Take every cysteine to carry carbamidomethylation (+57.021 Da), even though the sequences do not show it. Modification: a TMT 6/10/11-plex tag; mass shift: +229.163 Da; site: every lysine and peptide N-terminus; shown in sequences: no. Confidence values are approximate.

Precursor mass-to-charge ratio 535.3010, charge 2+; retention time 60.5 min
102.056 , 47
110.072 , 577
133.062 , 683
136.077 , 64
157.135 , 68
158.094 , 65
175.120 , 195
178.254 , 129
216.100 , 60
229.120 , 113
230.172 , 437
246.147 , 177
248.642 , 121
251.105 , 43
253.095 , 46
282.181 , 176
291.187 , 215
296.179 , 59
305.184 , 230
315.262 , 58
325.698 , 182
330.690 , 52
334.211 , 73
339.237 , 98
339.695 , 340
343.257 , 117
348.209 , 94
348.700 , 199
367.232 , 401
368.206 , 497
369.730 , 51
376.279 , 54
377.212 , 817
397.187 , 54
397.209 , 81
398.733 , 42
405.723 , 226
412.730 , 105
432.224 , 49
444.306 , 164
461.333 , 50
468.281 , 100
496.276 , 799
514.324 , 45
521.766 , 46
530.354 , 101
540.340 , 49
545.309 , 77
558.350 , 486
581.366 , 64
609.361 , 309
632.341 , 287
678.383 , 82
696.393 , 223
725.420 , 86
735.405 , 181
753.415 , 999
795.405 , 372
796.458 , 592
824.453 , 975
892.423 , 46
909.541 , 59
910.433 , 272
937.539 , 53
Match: HELSGALN
Match confidence: 0.99
Chemical formula: C43[13C]4H77N12[15N]O15
Calculated mass: 1068.5767 Da
Error: +10.1 ppm
Explained intensity: 67%
Bond coverage: 7 of 7
Species: Desulfitobacterium hafniense
Measured neutral mass: 1068.587 Da
Peptide ends: one end was not made by the enzyme
Ions assigned:
102.056 , 47 (immonium E)
110.072 , 577 (immonium H)
133.062 , 683 (y1)
136.077 , 64 (?)
157.135 , 68 (?)
158.094 , 65 (?)
175.120 , 195 (?)
178.254 , 129 (?)
216.100 , 60 (internal-SGA)
229.120 , 113 (y2-NH3)
230.172 , 437 (cleaved tag)
246.147 , 177 (y2)
248.642 , 121 (?)
251.105 , 43 (?)
253.095 , 46 (?)
282.181 , 176 (?)
291.187 , 215 (?)
296.179 , 59 (?)
305.184 , 230 (?)
315.262 , 58 (?)
325.698 , 182 (?)
330.690 , 52 (?)
334.211 , 73 (?)
339.237 , 98 (a1)
339.695 , 340 (b4-H2O^2+)
343.257 , 117 (?)
348.209 , 94 (?)
348.700 , 199 (b4^2+)
367.232 , 401 (b1)
368.206 , 497 (b5-H2O^2+)
369.730 , 51 (?)
376.279 , 54 (?)
377.212 , 817 (b5^2+)
397.187 , 54 (?)
397.209 , 81 (?)
398.733 , 42 (?)
405.723 , 226 (?)
412.730 , 105 (b6^2+)
432.224 , 49 (?)
444.306 , 164 (?)
461.333 , 50 (?)
468.281 , 100 (a2)
496.276 , 799 (b2)
514.324 , 45 (?)
521.766 , 46 (?)
530.354 , 101 (?)
540.340 , 49 (?)
545.309 , 77 (?)
558.350 , 486 (?)
581.366 , 64 (a3)
609.361 , 309 (b3)
632.341 , 287 (?)
678.383 , 82 (b4-H2O)
696.393 , 223 (b4)
725.420 , 86 (a5)
735.405 , 181 (b5-H2O)
753.415 , 999 (b5)
795.405 , 372 (?)
796.458 , 592 (a6)
824.453 , 975 (b6)
892.423 , 46 (?)
909.541 , 59 (a7)
910.433 , 272 (?)
937.539 , 53 (b7)

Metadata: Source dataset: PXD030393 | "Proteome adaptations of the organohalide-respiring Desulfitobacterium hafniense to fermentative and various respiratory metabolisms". Material from Desulfitobacterium hafniense DCB-2 was analysed. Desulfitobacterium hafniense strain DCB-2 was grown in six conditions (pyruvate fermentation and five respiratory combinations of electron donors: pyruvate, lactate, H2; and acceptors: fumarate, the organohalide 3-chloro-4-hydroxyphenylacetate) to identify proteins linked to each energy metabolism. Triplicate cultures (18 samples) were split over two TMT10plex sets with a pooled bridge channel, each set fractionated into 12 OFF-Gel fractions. Experimental condition: strain: DCB-2; material: cells; extract: OFF-Gel peptide fraction; fraction: 04. The protease here was trypsin. Measured on Orbitrap Fusion Lumos (HCD).